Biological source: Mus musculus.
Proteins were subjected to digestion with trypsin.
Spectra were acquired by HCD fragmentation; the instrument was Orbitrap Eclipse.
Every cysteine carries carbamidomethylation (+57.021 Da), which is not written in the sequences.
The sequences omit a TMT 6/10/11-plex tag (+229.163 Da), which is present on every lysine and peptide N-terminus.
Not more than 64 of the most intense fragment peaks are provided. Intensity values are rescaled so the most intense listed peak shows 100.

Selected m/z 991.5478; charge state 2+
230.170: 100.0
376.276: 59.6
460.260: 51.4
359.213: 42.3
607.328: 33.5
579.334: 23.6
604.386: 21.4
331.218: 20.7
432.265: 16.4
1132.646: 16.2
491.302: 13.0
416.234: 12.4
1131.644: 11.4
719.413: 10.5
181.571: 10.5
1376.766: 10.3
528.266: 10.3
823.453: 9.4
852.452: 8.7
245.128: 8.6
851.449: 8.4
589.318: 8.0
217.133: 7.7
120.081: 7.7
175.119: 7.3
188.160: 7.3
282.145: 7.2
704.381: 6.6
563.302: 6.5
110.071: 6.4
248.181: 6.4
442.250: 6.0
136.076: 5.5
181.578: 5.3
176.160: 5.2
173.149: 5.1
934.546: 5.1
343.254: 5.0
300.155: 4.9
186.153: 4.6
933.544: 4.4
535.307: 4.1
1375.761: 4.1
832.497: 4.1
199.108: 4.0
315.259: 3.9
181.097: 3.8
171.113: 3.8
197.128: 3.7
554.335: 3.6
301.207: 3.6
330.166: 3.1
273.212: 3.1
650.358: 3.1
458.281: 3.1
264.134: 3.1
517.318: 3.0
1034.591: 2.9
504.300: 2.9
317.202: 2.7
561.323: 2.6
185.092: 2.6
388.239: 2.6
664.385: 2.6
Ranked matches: {"ETFPFPTTLDIDK": 0.99}
Calculated monoisotopic mass: 1981.0814 Da | Intensity explained: 76% | Backbone bonds with an ion: 12 of 12 | Protein: Small membrane A-kinase anchor protein (Q9CPS8) | Position in protein: 8-20 | Residues the ladder does not order: none
Fragment annotation:
- imm. F, 120.08
- internal-PT-CO, 171.11
- internal-PT-H2O, 181.10
- internal-PT, 199.11
- internal-FP-CO, 217.13
- whole tag, 230.17
- internal-FP, 245.13
- internal-PTT-H2O, 282.15
- internal-PTT, 300.16
- internal-TLD, 330.17
- a1, 331.22
- b1, 359.21
- y1, 376.28
- a2, 432.27
- b2-H2O, 442.25
- b2, 460.26
- y2, 491.30
- internal-PTTLD, 528.27
- a3, 579.33
- b3-H2O, 589.32
- y3, 604.39
- b3, 607.33
- b4, 704.38
- y4, 719.41
- a5, 823.45
- y5, 832.50
- b5, 851.45
- b5 M+1, 852.45
- y6, 933.54
- y6 M+1, 934.55
- y7, 1034.59
- y8, 1131.64
- y10, 1375.76